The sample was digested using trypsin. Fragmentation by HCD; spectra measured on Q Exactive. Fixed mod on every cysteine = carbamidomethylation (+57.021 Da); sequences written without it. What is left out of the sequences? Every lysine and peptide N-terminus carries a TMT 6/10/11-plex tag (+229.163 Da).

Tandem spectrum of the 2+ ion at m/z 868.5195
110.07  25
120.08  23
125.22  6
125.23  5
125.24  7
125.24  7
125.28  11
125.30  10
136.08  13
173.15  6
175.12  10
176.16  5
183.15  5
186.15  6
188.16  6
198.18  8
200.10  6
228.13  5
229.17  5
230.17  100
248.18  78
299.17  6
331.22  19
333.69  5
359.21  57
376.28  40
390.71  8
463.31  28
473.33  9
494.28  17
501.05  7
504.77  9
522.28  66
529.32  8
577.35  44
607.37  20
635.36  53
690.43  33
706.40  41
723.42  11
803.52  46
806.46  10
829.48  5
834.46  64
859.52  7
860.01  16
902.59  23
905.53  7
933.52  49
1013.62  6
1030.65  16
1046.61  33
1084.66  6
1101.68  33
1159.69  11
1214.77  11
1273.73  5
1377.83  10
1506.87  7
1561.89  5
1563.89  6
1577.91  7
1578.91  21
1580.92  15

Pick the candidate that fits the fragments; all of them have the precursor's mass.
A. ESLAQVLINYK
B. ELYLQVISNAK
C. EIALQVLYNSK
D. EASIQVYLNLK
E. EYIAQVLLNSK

Candidate E. b and y ions with a match: 3 for A, 5 for B, 7 for C, 3 for D and 19 for E.

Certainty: confident, 99%
Peak assignments: 136.08: imm Y, 200.10: internal-AQ, 228.13: internal-QV, 230.17: cleaved tag, 299.17: internal-AQV, 331.22: a1+, 359.21: b1+, 376.28: y1+, 463.31: y2+, 494.28: a2+, 522.28: b2+, 577.35: y3+, 607.37: a3+, 635.36: b3+, 690.43: y4+, 706.40: b4+, 803.52: y5+, 806.46: a5+, 834.46: b5+, 859.52: precursor-H2O++, 860.01: precursor-NH3++, 902.59: y6+, 905.53: a6+, 933.52: b6+, 1013.62: y7-NH3+, 1030.65: y7+, 1046.61: b7+, 1084.66: y8-NH3+, 1101.68: y8+, 1159.69: b8+, 1214.77: y9+, 1273.73: b9+, 1377.83: y10+